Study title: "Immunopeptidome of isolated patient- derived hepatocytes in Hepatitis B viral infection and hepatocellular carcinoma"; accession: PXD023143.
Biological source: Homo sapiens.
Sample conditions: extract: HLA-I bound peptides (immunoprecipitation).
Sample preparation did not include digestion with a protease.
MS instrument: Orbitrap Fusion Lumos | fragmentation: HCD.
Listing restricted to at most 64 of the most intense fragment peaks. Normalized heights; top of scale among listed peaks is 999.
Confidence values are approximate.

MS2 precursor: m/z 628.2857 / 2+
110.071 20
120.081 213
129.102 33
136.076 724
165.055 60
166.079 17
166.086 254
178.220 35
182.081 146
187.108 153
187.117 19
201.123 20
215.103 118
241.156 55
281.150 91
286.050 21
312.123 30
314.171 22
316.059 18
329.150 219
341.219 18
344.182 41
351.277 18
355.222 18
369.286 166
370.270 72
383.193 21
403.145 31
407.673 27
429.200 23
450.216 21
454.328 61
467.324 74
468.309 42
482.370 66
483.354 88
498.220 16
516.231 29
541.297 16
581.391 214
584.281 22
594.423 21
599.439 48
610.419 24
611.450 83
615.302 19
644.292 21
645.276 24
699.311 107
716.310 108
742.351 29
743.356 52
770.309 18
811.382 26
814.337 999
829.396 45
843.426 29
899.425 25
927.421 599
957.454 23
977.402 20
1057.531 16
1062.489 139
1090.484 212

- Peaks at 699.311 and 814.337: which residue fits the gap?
  The gap is 115.026, which matches aspartate (D), residue mass 115.027.

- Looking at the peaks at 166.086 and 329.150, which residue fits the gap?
  They sit 163.064 apart, and that matches tyrosine (Y) (residue mass 163.063).

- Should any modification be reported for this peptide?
  No modification to report.

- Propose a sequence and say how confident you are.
  TRYYDDIYF
Estimated confidence: very high
Other possibilities: n/a

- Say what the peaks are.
  immonium F = 120.081, immonium Y = 136.076, y1 = 166.086, y2 = 329.150, b6^2+ = 407.673, b4 = 584.281, b5 = 699.311, b6 = 814.337, a7 = 899.425, b7 = 927.421, a8 = 1062.489, b8 = 1090.484

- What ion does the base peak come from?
  The peak at m/z 814.337 is b6: the first 6 residues (TRYYDD), charge 1+.

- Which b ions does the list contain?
  b4, b5, b6, b7 and b8.

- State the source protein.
  E2F-associated phosphoprotein (EAPP, Q56P03), residues 99 to 107.

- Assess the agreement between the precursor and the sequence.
  The m/z calculates to 628.2851, so the error is +0.9 ppm.